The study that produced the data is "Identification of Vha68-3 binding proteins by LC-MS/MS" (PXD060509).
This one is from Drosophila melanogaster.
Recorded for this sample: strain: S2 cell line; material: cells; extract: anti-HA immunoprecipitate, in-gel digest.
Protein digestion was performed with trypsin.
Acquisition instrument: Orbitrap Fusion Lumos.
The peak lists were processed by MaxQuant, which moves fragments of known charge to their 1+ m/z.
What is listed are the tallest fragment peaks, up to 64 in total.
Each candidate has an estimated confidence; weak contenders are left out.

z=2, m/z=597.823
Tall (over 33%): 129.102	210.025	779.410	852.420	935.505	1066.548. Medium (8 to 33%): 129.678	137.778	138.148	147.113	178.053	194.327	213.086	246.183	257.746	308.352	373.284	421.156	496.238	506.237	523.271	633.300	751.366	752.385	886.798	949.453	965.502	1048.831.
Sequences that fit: {"KMGVPYC[Carbamidomethyl]IVK": "almost certain"}
Modified residues: carbamidomethylation on C7 | Chemical formula: C54H91N13O13S2 | Calculated monoisotopic mass: 1193.6301 Da | Share of listed intensity explained: 44% | Bonds covered: 5 of 9 | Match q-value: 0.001 | Protein's organism: Drosophila melanogaster | Observed mass: 1193.631 Da | Order not shown by the fragments: G3-V4, P5-I8
Annotated peaks:
mz,ion
129.102,y1-H2O
147.113,y1
246.183,y2
421.156,internal PYC[Carbamidomethyl]
779.410,y6
935.505,y8
949.453,b8
1066.548,y9